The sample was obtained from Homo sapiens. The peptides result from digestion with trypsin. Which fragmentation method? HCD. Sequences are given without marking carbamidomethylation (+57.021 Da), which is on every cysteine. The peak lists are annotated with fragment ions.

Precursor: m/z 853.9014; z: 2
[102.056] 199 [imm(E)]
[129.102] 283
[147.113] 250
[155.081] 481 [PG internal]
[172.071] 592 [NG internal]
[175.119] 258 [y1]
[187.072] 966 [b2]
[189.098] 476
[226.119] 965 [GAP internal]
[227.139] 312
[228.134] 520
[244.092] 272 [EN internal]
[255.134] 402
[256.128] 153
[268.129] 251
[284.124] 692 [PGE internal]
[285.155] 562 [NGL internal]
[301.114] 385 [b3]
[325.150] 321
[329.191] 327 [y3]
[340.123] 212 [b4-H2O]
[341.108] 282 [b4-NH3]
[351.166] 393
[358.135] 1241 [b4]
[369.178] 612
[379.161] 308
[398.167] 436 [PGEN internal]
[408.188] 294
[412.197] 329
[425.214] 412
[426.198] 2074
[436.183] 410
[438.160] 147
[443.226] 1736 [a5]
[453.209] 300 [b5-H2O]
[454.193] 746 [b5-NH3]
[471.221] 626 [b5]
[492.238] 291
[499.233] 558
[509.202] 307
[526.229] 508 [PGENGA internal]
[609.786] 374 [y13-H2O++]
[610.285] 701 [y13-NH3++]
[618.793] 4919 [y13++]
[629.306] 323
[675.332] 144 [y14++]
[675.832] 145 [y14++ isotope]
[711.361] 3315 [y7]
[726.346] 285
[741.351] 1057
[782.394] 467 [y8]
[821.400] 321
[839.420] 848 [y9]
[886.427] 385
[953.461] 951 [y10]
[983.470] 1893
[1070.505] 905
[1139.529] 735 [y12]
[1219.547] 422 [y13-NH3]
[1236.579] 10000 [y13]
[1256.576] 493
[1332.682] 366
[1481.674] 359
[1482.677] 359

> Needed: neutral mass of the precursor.
1705.788 Da, obtained as 2 × (m/z − 1.00728).

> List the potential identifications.
1. GENGLPGENGAPGPMGPR (confidence 99%)

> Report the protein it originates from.
Collagen alpha-1(III) chain (COL3A1, P02461), residues 285 to 302.

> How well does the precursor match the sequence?
Theory gives m/z 853.8994; the error is then +2.4 ppm.

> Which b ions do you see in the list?
b2, b3, b4 and b5.